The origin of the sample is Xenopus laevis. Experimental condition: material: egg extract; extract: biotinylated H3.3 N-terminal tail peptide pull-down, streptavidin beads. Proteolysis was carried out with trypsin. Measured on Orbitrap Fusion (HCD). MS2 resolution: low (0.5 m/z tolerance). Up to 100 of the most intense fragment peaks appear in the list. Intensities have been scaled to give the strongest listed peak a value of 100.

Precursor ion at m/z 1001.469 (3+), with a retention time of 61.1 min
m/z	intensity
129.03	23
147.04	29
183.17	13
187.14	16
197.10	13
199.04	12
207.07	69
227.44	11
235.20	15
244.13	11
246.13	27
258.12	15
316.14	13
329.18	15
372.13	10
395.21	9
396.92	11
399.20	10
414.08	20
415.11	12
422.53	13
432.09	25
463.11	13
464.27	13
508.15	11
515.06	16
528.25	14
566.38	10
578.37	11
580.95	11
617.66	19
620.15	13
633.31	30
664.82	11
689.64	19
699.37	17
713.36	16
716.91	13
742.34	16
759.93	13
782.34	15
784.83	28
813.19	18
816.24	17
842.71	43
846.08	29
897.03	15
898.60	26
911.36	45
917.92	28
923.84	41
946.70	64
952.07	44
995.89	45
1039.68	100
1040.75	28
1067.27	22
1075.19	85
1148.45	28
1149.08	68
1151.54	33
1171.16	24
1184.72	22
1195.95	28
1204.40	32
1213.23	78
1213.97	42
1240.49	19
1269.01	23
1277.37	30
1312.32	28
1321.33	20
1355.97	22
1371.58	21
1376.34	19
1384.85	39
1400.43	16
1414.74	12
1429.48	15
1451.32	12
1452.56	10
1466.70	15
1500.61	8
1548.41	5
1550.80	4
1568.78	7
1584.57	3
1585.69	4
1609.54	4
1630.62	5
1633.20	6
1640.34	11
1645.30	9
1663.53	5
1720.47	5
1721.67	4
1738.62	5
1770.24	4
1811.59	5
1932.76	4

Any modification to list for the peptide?
None to report.

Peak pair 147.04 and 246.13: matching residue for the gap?
Gap of 99.09 observed, consistent with residue mass 99.07 for valine (V).

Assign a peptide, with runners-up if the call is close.
SFGSAQEFAWAHDSSEYAIRESNSVVK - high

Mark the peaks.
y1-H2O 129.03
y1 147.04
a2 207.07
b2 235.20
y2 246.13
y4 or b5-H2O 432.09
y5-H2O 528.25
b6 578.37
y6 633.31
y15²⁺ 842.71
y16²⁺ 911.36
y25³⁺ 923.84
y17²⁺ 946.70
precursor-H2O³⁺ 995.89
y18²⁺ 1039.68
y19²⁺ 1075.19
y20²⁺ 1148.45
y21²⁺ 1213.23
y22²⁺ or b23-H2O²⁺ 1277.37
y24²⁺ 1355.97
y25²⁺ 1384.85
y14-H2O 1550.80
y14 1568.78

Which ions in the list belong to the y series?
y1, y2, y6, y14, y15, y16, y17, y18, y19, y20, y21, y24 and y25.